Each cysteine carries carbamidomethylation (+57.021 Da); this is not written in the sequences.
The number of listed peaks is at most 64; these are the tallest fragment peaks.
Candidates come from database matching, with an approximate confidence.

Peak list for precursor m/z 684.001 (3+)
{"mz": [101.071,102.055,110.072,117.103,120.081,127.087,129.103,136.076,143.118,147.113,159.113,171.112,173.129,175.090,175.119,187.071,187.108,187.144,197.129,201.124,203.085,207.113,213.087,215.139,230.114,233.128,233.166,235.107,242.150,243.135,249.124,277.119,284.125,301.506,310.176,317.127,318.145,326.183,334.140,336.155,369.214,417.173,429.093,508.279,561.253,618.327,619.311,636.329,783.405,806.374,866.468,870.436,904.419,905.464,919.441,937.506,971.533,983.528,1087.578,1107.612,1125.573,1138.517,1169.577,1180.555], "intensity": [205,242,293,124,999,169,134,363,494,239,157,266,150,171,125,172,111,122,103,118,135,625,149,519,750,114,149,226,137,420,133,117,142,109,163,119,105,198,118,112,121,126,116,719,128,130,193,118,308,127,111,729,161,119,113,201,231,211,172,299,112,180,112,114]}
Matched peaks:
147.113,y1 +K
310.176,y2 +Y
508.279,y4 +PT
636.329,y5 +Q
783.405,y6 +F
870.436,y7 +S
983.528,y8 +I
1169.577,y10 +GE
171.112,b2 +AV
1180.555,b11
129.103,y1-H2O
618.327,y5-H2O
619.311,y5-NH3
143.118,a2
334.140,int. FEG
101.071,Imm-Q
102.055,Imm-E
120.081,Imm-F
136.076,Imm-Y
Candidate sequences:
1. AVFEGFTEGEISFQPTYK: confident, 99%
PTMs: none
Molecular formula: C96H136N20O30
Explained intensity: 41%
Bonds covered: 9 of 17
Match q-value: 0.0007
Source protein: phosphoinositide 5-phosphatase (INPP5B, A0A8V0YD39)
Location: 631-648
Taxon: Gallus gallus
Measured neutral mass: 2048.981 Da

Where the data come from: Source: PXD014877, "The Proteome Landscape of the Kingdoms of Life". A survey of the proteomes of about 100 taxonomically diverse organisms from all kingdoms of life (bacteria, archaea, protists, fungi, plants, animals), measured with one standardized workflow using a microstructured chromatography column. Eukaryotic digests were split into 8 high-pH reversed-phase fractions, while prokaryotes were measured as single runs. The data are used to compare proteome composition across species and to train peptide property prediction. The sample: organism: Gallus gallus; fraction: high-pH fraction 7. Proteins were digested with trypsin. The peptide ions were fragmented by HCD; the mass spectrometer was Q Exactive.